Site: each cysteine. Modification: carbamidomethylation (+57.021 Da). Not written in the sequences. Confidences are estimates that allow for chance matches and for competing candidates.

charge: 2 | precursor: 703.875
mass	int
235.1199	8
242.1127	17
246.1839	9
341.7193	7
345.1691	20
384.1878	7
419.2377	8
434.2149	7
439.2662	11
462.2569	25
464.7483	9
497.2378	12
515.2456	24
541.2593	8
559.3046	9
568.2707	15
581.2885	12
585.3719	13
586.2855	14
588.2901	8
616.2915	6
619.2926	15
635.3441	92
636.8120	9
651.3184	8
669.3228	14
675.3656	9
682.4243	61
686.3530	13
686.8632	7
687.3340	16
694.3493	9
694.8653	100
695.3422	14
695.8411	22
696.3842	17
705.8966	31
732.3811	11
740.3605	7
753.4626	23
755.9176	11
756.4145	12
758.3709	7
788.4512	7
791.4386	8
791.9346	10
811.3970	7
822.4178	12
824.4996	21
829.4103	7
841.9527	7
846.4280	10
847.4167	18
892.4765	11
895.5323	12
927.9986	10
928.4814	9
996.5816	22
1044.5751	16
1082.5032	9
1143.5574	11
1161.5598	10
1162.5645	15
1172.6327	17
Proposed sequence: HPQAGQLNVTDVK
Match confidence: 99%
Alternatives: none
Formula: C60H99N19O20
Calculated monoisotopic mass: 1405.7314 Da
Bonds covered: 9 of 12
Annotation:
235.1199  b_2
246.1839  y_2
345.1691  b_3-H2O
434.2149  b_4
462.2569  y_4
581.2885  b_11++
619.2926  b_6
635.3441  y_12++
675.3656  y_6
694.8653  p-H2O++
732.3811  b_7
788.4512  y_7
829.4103  b_8-NH3
846.4280  b_8
928.4814  b_9-NH3
1044.5751  y_10
1143.5574  b_11-H2O
1161.5598  b_11
1172.6327  y_11

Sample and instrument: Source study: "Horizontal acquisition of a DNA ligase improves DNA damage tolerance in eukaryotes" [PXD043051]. The origin of the sample is Adineta vaga. Sample details: material: whole animal soluble protein extract. Digestion: trypsin. The instrument was timsTOF Pro.